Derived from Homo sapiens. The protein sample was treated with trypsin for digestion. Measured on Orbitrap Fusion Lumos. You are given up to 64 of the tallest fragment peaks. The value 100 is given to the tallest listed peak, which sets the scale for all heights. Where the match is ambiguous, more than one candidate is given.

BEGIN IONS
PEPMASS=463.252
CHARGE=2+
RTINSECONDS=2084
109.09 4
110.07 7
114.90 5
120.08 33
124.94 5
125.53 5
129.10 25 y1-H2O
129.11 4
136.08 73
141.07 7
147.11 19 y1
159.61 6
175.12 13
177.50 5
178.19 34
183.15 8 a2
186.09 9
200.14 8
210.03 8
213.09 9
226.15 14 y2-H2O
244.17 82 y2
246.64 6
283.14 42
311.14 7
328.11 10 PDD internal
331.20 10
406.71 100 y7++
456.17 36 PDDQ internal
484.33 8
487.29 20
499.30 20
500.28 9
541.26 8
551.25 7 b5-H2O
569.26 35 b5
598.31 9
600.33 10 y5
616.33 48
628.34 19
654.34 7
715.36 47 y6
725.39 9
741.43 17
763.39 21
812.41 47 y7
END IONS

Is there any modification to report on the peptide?
No reportable modification.

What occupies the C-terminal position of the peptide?
That is lysine (K).

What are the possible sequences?
#1 LPDDQIPK [0.99]

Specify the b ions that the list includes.
b5.

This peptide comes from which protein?
ATP-dependent 6-phosphofructokinase, platelet type (PFKP, Q01813), residues 401 to 408.